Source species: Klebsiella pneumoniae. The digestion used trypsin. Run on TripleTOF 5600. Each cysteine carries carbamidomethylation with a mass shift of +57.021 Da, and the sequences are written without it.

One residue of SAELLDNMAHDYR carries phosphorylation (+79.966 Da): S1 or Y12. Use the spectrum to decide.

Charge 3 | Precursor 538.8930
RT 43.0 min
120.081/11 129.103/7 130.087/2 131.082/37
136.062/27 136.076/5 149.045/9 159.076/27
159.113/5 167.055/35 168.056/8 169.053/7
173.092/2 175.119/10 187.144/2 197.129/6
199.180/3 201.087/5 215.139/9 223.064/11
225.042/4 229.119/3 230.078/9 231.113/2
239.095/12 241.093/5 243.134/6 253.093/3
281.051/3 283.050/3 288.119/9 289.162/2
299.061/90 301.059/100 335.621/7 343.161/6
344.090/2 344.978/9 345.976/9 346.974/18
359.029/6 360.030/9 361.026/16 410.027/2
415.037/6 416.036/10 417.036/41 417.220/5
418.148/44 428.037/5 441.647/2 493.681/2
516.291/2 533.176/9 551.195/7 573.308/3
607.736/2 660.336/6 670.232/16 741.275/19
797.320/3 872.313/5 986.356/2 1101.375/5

It sits on Y12: SAELLDNMAHDY[Phospho]R. There is a fit between b2 at 159.076, y2 at 418.148 and y5 at 741.275 and Y12, and none between b2 at 159.076, y2 at 418.148 and y5 at 741.275 and S1.

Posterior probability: 0.99
Explained peaks: [(131.082, "a2"), (136.076, "imm. Y"), (159.076, "b2"), (175.119, "y1"), (288.119, "b3"), (335.621, "y4^2"), (343.161, "internal LDN"), (418.148, "y2"), (493.681, "y7^2"), (533.176, "y3"), (551.195, "y8^2"), (607.736, "y9^2"), (670.232, "y4"), (741.275, "y5"), (872.313, "y6"), (986.356, "y7"), (1101.375, "y8")]